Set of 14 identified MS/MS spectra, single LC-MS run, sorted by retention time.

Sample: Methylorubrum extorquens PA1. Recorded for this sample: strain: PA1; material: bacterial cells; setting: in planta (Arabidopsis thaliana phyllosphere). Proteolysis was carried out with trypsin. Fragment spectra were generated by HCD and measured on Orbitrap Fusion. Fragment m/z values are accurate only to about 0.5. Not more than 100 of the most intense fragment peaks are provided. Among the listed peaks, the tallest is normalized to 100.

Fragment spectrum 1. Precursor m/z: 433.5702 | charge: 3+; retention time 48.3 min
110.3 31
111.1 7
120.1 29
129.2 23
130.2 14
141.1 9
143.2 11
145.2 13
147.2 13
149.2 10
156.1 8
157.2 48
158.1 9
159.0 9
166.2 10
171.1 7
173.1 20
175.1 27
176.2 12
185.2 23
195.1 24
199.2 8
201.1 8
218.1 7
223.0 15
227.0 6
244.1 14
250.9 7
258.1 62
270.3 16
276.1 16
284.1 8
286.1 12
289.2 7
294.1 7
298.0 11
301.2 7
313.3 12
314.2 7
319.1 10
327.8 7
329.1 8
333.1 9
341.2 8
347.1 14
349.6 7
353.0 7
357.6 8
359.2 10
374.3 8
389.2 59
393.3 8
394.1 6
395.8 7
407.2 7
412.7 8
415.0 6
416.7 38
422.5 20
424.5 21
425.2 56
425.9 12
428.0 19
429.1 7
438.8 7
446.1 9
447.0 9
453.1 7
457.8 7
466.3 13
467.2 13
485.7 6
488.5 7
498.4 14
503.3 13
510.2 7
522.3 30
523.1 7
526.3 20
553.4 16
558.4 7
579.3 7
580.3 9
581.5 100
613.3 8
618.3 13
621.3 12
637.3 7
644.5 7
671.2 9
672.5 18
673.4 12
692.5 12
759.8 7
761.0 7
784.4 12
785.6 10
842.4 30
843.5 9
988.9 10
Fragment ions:
175.1  y1
258.1  y4++
389.2  y6++
503.3  y8++
581.5  y10++
195.1  b2
294.1  b3
407.2  b4
522.3  b5
784.4  b7
157.2  y1-H2O
313.3  y2-H2O
276.1  b3-H2O
110.3  imm(H)
120.1  imm(F)
Candidate peptides:
  HGVLDFDALRR	99%

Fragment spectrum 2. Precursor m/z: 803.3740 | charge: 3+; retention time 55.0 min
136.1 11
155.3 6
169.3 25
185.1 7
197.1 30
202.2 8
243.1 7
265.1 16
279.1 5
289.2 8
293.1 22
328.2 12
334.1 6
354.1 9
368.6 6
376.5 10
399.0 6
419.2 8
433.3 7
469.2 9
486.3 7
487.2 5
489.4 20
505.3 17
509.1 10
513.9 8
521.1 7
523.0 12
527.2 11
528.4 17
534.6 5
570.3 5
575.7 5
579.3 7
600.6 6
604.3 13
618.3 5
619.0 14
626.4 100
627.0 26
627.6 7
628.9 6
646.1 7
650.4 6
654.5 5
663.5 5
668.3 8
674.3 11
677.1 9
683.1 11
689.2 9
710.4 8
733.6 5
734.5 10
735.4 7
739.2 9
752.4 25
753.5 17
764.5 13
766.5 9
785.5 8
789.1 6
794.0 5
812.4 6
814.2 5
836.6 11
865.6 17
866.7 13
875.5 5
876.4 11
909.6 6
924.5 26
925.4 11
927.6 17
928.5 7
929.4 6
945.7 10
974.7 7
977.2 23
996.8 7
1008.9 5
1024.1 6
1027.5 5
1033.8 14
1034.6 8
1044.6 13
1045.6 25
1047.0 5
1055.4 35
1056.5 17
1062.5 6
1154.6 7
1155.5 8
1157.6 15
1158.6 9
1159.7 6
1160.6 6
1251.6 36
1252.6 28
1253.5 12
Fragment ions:
289.2  y2
489.4  y4
604.3  y5
764.5  y6
924.5  y7
1055.4  y8
528.4  y8++
1154.6  y9
1251.6  y10
626.4  y10++
683.1  y11++
293.1  b2
1044.6  b9
523.0  b9++
1157.6  b10
579.3  b10++
1027.5  b9-NH3
619.0  b11-H2O++
265.1  a2
136.1  imm(Y)
925.4  y7 isotope
1056.5  y8 isotope
1158.6  b10 isotope
1252.6  y10 isotope
Candidate peptides:
  YEPKQDPSVIPVMC[Carbamidomethyl]C[Carbamidomethyl]DTVNR	99%

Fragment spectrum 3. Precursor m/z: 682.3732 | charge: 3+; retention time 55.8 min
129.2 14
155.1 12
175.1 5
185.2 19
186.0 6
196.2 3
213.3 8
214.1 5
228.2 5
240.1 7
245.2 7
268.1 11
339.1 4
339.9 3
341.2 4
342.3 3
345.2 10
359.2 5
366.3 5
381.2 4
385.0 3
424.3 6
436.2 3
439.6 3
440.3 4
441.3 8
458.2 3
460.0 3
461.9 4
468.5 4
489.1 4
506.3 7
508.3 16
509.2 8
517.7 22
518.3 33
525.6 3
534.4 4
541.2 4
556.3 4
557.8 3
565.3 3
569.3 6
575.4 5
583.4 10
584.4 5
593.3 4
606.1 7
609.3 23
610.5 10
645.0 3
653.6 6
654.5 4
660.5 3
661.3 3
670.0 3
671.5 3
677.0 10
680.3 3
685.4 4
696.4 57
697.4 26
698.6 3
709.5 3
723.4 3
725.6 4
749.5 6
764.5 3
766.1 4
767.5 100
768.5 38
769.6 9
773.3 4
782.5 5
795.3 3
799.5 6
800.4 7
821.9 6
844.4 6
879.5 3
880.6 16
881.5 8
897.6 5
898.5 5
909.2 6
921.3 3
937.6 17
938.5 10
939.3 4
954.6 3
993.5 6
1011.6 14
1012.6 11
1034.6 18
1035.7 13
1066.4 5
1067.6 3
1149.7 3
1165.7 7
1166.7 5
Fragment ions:
175.1  y1
345.2  y3
508.3  y4
609.3  y5
696.4  y6
767.5  y7
880.6  y8
937.6  y9
1034.6  y10
517.7  y10++
213.3  b2
440.3  b4
897.6  b8
1011.6  b9
506.3  b9++
1165.7  b11
583.4  b11++
749.5  y7-H2O
185.2  a2
610.5  y5 isotope
697.4  y6 isotope
881.5  y8 isotope
938.5  y9 isotope
1012.6  b9 isotope
1035.7  y10 isotope
1166.7  b11 isotope
Candidate peptides:
  IVKVNVDENPGIASTYGIR	99%

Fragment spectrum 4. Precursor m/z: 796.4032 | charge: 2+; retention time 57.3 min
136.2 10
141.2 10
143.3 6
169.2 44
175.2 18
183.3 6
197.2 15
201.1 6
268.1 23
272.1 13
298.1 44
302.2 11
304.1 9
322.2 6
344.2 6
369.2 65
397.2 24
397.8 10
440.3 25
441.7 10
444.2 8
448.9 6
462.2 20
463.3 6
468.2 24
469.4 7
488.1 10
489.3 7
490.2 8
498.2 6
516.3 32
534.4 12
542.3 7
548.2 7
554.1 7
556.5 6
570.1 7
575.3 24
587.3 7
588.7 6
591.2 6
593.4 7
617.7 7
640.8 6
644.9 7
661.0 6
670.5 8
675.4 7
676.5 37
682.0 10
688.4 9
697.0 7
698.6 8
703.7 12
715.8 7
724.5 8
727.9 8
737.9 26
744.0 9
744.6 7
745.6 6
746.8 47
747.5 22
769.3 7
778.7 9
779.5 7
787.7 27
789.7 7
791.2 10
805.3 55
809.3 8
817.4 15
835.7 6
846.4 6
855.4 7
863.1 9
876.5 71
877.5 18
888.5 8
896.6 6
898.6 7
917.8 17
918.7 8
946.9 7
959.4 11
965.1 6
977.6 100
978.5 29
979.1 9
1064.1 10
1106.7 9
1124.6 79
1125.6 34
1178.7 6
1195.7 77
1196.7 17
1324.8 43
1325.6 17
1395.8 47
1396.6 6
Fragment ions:
175.2  y1
304.1  y2
462.2  y4
575.3  y5
676.5  y6
805.3  y7
876.5  y8
977.6  y9
1124.6  y10
1195.7  y11
1324.8  y12
1395.8  y13
698.6  y13++
746.8  y14++
197.2  b2
268.1  b3
397.2  b4
468.2  b5
444.2  y4-H2O
1106.7  y10-H2O
1178.7  y11-NH3
769.3  b8-H2O
898.6  b9-H2O
169.2  a2
369.2  a4
440.3  a5
587.3  a6
888.5  a9
787.7  p-H2O++
463.3  y4 isotope
469.4  b5 isotope
877.5  y8 isotope
978.5  y9 isotope
1125.6  y10 isotope
1196.7  y11 isotope
1325.6  y12 isotope
1396.6  y13 isotope
Candidate peptides:
  VPAEAFTAETLGTER	99%

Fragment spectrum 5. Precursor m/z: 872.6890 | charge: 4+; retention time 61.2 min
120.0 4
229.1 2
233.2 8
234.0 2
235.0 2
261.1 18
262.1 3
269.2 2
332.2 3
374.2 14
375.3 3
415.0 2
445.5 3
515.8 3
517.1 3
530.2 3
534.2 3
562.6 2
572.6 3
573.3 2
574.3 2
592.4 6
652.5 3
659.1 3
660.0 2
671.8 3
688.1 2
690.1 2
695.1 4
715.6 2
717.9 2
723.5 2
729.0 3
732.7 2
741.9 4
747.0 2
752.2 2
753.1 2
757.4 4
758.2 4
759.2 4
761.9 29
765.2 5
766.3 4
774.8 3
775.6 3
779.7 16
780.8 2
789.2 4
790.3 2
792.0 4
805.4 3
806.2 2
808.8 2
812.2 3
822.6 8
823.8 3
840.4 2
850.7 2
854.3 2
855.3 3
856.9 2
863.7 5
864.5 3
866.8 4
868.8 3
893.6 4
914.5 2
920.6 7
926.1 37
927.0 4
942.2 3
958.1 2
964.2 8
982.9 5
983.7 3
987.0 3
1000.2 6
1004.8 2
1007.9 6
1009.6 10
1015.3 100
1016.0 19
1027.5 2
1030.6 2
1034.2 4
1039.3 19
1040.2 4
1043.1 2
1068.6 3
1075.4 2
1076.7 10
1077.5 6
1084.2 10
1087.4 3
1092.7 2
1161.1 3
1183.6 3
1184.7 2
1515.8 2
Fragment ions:
1030.6  y9
1515.8  y14
1092.7  y20++
1161.1  y21++
926.1  y26+++
964.2  y27+++
1015.3  y29+++
1076.7  y31+++
261.1  b2
374.2  b3
987.0  b19++
805.4  y7-NH3
233.2  a2
1009.6  y29-NH3+++ or y29-H2O+++
1039.3  y30+++ or b11
120.0  imm(F)
375.3  b3 isotope
806.2  y7-NH3 isotope
Candidate peptides:
  LFIAPGNPGTAQHGENRPDLAVSDHAAVVAFC[Carbamidomethyl]R	99%

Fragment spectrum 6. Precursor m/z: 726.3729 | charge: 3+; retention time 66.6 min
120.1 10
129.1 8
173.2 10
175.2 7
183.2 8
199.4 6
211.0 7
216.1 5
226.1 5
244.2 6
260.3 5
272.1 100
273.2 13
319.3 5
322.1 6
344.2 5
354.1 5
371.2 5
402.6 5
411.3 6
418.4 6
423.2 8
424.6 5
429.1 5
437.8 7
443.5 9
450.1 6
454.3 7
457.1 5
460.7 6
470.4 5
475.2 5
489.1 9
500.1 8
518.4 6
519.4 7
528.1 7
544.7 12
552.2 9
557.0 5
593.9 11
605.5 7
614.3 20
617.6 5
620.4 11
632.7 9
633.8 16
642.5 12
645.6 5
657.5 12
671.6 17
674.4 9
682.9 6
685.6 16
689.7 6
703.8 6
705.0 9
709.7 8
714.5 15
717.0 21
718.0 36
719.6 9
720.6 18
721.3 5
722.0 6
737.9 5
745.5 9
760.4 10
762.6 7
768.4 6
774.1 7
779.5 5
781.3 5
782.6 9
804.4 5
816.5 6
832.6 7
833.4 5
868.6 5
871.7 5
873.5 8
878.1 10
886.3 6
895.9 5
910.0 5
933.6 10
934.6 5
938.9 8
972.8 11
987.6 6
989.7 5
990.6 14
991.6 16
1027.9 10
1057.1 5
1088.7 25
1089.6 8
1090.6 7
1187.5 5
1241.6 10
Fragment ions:
175.2  y1
272.1  y2
614.3  y5
685.6  y6
832.6  y7
933.6  y8
990.6  y9
709.7  y14++
760.4  b7
873.5  b8
1088.7  b11
1187.5  b12
782.6  b16++
411.3  b4-NH3
720.6  p-H2O+++
120.1  imm(F)
934.6  y8 isotope
Candidate peptides:
  KEVATC[Carbamidomethyl]AISGAVGTFANIDPR	99%

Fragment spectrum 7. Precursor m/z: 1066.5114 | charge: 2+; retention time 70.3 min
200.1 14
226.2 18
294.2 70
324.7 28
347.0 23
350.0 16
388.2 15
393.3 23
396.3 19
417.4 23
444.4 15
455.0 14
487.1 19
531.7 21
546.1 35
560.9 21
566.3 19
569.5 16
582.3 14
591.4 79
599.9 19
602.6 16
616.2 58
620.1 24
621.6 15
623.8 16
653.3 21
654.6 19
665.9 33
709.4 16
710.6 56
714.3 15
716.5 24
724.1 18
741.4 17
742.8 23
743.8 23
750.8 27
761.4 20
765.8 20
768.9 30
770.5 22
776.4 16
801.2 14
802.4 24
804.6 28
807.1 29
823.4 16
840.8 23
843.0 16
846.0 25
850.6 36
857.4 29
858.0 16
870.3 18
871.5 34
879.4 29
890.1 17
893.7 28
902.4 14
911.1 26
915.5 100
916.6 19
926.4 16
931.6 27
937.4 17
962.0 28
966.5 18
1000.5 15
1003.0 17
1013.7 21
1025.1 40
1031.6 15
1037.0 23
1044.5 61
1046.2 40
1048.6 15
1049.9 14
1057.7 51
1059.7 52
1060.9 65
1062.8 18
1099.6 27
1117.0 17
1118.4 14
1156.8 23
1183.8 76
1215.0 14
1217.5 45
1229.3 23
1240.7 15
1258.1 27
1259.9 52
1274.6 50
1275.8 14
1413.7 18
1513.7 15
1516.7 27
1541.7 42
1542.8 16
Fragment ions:
294.2  y2
393.3  y3
591.4  y5
850.6  y7
1217.5  y10
1516.7  y13
616.2  b6
915.5  b9
1413.7  b13
1541.7  b14
1513.7  a14
1057.7  p-H2O++
916.6  b9 isotope
1542.8  b14 isotope
Candidate peptides:
  GTREGDLADGFYMQPTVFK	99%

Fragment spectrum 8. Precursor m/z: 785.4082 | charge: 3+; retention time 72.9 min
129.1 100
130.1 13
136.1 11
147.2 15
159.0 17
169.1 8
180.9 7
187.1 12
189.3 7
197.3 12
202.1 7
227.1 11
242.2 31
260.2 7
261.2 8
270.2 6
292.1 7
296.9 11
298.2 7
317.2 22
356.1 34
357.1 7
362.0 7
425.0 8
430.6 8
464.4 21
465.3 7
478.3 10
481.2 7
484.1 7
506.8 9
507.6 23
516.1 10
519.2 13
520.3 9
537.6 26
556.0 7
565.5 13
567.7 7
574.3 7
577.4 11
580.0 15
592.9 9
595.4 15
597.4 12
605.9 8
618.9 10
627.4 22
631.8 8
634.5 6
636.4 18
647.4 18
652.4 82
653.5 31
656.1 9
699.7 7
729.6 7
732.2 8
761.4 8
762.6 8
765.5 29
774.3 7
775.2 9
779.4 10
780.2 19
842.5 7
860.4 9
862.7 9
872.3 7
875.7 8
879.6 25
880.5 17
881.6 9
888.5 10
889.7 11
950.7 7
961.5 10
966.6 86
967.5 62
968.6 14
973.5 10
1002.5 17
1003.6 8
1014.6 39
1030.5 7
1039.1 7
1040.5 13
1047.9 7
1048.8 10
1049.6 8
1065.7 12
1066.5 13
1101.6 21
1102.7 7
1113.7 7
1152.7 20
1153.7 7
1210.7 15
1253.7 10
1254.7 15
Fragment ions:
147.2  y1
260.2  y2
317.2  y3
464.4  y4
595.4  y5
652.4  y6
765.5  y7
966.6  y9
1065.7  y10
1152.7  y11
1253.7  y12
627.4  y12++
242.2  b2
597.4  b5
888.5  b7
1002.5  b9
1101.6  b10
129.1  y1-H2O
634.5  y6-H2O
592.9  b11-H2O++
636.4  b12-H2O++
1039.1  b20-H2O++
879.6  y8 or y17++
779.4  p-H2O+++
136.1  imm(Y)
465.3  y4 isotope
653.5  y6 isotope
967.5  y9 isotope
1003.6  b9 isotope
1102.7  b10 isotope
1153.7  y11 isotope
Candidate peptides:
  LKPEEYQGGVTSVSNLGMFGIK	99%

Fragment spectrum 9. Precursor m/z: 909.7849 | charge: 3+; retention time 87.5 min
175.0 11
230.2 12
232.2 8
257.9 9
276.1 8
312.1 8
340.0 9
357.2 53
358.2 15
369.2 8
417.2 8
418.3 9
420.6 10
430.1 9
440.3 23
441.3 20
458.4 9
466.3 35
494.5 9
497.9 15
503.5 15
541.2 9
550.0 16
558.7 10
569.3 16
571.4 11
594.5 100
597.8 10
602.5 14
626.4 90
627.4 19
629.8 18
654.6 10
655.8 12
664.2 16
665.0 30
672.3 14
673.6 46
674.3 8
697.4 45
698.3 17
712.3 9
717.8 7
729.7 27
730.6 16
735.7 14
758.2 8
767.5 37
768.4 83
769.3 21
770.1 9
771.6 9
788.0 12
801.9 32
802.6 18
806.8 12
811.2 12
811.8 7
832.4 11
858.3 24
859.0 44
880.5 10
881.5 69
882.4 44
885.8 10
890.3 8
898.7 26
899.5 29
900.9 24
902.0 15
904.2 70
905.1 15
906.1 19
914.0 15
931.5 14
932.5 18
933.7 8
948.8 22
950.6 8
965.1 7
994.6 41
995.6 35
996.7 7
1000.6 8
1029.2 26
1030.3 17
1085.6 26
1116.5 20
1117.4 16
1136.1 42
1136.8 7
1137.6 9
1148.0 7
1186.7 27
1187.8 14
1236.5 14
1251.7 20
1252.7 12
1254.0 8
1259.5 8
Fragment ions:
175.0  y1
312.1  y2
369.2  y3
440.3  y4
569.3  y5
626.4  y6
697.4  y7
768.4  y8
881.5  y9
994.6  y10
497.9  y10++
1251.7  y13
735.7  y15++
806.8  y17++
948.8  y20++
357.2  b3
672.3  b6
832.4  b7
931.5  b8
466.3  b8++
1116.5  b10
673.6  b13++
767.5  b15++
811.2  b16++
758.2  b15-H2O++
801.9  b16-H2O++
358.2  b3 isotope
627.4  y6 isotope
698.3  y7 isotope
769.3  y8 isotope
882.4  y9 isotope
1117.4  b10 isotope
1252.7  y13 isotope
Candidate peptides:
  C[Carbamidomethyl]PVTTLC[Carbamidomethyl]VGQAASMGSLLLAAGEAGHR	99%

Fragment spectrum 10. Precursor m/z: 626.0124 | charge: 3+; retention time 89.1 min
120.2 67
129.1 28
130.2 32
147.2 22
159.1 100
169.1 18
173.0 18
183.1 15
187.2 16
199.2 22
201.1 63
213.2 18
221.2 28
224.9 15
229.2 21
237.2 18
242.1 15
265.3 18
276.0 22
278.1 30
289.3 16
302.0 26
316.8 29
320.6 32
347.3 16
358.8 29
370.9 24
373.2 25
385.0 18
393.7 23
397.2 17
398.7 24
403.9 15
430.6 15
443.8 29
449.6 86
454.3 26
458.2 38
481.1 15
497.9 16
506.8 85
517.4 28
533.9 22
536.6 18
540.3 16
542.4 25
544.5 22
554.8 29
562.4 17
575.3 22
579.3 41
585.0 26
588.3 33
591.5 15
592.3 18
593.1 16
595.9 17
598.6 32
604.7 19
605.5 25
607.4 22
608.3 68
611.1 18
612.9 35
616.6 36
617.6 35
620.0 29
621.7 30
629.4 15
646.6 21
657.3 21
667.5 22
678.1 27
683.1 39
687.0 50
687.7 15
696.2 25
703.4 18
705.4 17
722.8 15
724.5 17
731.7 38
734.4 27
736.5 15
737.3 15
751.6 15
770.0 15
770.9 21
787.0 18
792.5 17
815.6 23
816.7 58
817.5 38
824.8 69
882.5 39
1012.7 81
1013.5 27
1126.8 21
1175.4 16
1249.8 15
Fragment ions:
147.2  y1
517.4  y4
616.6  y5
816.7  y7
458.2  y8++
1012.7  y9
506.8  y9++
1126.8  y10
696.2  y12++
731.7  y13++
824.8  y14++
229.2  b2
737.3  b13++
397.2  b3-H2O
201.1  a2
159.1  imm(W)
1013.5  y9 isotope
Candidate peptides:
  LDWATYNPVSLVLKEK	99%

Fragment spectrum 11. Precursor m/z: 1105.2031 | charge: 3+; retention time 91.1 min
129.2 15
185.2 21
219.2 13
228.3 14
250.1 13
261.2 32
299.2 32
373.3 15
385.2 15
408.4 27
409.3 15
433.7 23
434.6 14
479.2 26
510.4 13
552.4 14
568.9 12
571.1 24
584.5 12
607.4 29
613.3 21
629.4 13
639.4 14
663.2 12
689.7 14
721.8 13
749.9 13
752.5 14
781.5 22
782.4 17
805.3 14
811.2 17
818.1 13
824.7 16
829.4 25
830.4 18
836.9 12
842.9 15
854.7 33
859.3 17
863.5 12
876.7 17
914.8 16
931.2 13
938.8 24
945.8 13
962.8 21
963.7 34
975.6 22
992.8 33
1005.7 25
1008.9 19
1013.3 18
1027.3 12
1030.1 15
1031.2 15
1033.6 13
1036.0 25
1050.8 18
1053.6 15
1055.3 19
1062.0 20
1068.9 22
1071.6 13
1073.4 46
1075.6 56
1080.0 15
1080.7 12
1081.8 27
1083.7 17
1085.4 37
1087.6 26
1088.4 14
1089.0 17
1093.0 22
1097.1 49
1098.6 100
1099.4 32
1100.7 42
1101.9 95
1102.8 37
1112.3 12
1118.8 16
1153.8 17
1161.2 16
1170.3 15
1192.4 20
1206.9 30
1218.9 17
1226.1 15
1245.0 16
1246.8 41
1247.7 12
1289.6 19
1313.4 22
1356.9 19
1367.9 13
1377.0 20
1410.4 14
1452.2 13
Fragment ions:
261.2  y2
408.4  y3
479.2  y4
607.4  y6
1005.7  y10
1118.8  y11
1081.8  y32+++
185.2  b2
613.3  b6
811.2  b15++
854.7  b16++
1055.3  b21++
1098.6  b22++
129.2  y1-H2O
1100.7  y11-H2O
1053.6  b10-NH3
1099.4  p-H2O+++
Candidate peptides:
  ALEVAEEKEAM[Oxidation]AQFGSADSGASLGDILGAAFNK	90%

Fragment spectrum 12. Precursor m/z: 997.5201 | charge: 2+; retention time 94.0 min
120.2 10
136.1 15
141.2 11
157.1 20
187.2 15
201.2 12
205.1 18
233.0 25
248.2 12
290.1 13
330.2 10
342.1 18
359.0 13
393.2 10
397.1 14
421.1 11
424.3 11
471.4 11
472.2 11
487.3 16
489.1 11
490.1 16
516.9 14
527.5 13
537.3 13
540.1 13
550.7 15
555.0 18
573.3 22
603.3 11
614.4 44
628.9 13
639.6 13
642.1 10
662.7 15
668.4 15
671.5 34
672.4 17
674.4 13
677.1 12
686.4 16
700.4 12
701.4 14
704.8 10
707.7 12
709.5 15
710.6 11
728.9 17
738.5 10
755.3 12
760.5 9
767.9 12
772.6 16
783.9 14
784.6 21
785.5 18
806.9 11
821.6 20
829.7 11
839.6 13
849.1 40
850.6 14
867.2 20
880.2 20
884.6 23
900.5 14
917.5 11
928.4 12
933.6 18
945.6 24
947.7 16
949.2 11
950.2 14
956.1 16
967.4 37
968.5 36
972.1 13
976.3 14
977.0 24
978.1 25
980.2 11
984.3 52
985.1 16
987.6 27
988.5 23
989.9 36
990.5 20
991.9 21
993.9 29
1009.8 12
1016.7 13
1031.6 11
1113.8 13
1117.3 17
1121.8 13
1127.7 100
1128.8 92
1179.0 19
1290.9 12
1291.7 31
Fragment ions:
248.2  y2
614.4  y6
671.5  y7
784.6  y8
1127.7  y11
1290.9  y12
233.0  b2
290.1  b3
867.2  b8
330.2  y3-NH3
573.3  b6-H2O
686.4  b7-H2O
205.1  a2
120.2  imm(F)
136.1  imm(Y)
672.4  y7 isotope
Candidate peptides:
  TMGEGDLYPFVLGPAVVTK	99%

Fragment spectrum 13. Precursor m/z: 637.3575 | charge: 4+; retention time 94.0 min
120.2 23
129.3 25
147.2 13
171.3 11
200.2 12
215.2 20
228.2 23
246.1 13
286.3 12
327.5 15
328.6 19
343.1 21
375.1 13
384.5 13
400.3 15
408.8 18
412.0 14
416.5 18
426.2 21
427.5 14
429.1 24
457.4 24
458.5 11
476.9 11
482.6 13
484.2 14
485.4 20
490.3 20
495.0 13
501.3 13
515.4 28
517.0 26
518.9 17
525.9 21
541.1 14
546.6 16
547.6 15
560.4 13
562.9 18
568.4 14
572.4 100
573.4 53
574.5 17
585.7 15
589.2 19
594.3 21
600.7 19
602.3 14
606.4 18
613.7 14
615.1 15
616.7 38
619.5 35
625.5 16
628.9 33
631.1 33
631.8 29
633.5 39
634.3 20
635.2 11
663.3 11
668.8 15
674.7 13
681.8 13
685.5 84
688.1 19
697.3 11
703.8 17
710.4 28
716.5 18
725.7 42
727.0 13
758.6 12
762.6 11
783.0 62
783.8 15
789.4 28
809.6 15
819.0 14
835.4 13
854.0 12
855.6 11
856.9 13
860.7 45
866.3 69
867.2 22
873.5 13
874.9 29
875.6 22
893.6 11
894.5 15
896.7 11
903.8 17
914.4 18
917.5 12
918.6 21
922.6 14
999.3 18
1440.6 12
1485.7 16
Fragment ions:
147.2  y1
246.1  y2
515.4  y5
572.4  y6
685.5  y7
674.7  y13++
215.2  b2
286.3  b3
501.3  b5
668.8  b12++
725.7  b13++
783.0  b14++
874.9  b16++
228.2  y2-H2O
484.2  b5-NH3 or b13+++
602.3  y17+++ or a6
866.3  b16-H2O++ or b16-NH3++
Candidate peptides:
  DVAKSEIDLDLHIDPSLIGGIVVK	99%

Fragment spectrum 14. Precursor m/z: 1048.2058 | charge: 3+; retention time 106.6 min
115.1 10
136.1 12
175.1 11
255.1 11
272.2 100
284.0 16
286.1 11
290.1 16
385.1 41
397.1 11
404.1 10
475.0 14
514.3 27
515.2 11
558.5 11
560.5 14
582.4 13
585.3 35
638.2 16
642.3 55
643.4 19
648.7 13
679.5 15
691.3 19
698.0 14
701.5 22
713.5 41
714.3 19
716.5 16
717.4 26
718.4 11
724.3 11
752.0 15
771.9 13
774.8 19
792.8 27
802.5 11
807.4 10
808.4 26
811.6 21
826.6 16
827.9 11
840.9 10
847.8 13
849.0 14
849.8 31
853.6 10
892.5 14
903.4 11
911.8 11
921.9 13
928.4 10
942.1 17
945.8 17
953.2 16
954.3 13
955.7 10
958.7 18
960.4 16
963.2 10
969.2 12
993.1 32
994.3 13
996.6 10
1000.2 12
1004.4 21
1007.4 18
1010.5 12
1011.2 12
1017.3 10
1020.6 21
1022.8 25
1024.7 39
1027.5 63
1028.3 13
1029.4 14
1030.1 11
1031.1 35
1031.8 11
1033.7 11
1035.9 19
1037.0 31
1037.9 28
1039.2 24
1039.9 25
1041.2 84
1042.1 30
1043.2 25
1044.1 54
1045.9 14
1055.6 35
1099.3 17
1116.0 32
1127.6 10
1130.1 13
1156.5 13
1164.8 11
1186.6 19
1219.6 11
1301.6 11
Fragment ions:
175.1  y1
272.2  y2
385.1  y3
514.3  y4
585.3  y5
642.3  y6
713.5  y7
826.6  y8
955.7  y9
558.5  y10++
1186.6  y11
1055.6  b10
255.1  y2-NH3
808.4  y8-H2O
724.3  b7-H2O
136.1  imm(Y)
515.2  y4 isotope
643.4  y6 isotope
714.3  y7 isotope
Candidate peptides:
  ILIDGTEVDVPADYTLLQAC[Carbamidomethyl]EIAGAEIPR	99%